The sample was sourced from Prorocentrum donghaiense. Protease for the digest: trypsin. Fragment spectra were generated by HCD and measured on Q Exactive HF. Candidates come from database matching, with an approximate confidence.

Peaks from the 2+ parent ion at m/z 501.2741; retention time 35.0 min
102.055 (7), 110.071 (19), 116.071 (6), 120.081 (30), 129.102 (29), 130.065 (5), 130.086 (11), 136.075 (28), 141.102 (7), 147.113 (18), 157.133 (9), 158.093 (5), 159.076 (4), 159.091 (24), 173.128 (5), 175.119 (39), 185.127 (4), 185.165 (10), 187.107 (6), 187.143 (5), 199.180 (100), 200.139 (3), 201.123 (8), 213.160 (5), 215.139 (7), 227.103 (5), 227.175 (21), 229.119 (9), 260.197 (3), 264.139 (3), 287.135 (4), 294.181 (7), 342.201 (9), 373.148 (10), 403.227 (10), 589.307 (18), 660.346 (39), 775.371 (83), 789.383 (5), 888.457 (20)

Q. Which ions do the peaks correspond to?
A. 175.119 is y(1) +R | 403.227 is y(3) +VE | 589.307 is y(4) +W | 660.346 is y(5) +A | 775.371 is y(6) +D | 888.457 is y(7) +L | 227.175 is b(2) +LL | 342.201 is b(3) +D | 158.093 is y(1)-NH3 | 287.135 is y(2)-NH3 | 199.180 is a(2) | 201.123 is LD-CO internal | 229.119 is LD internal | 373.148 is DAW internal | 102.055 is imm(E) | 159.091 is imm(W)

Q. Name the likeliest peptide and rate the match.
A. LLDAWVER (prob. 0.99)

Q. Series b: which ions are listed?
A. b2 and b3.

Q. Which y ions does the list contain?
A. y1, y3, y4, y5, y6 and y7.

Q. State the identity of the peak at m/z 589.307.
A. The peak at m/z 589.307 is assigned to y(4), which represents the last 4 residues (WVER), charge 1+.